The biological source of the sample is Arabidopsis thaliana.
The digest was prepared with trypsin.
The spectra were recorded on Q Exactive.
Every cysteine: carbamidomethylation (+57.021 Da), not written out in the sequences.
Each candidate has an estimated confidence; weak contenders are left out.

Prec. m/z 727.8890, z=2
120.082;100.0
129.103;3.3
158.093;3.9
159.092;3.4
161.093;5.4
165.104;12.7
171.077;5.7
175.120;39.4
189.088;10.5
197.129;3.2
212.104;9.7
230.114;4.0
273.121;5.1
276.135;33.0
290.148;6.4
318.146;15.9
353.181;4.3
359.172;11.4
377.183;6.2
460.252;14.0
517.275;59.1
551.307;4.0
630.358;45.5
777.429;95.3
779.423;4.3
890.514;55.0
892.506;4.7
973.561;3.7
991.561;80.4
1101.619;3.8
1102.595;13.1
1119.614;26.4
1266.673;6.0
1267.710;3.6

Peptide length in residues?
13 residues long.

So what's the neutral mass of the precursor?
1453.763 Da, the result of (m/z minus 1.00728) times 2.

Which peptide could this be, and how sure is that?
STFQTLFLGGIDR
Estimated confidence: very high

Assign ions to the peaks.
imm. F 120.082 | y1-17 158.093 | a2 161.093 | b2-18 171.077 | y1 175.120 | b2 189.088 | internal QT-18 212.104 | internal QT 230.114 | y2-17 273.121 | internal FQ 276.135 | y2 290.148 | b3-18 318.146 | internal TFQ-18 359.172 | internal TFQ 377.183 | y4 460.252 | y5 517.275 | y10-18^2+ 551.307 | y6 630.358 | y7 777.429 | y8 890.514 | y9-18 973.561 | y9 991.561 | y10-18 1101.619 | y10-17 1102.595 | y10 1119.614

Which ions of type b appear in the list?
b2.

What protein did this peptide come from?
Berberine bridge enzyme-like 22 (FAD-OXR, Q9SUC6), residues 305 to 317; it is shared, with other genes numbering 4.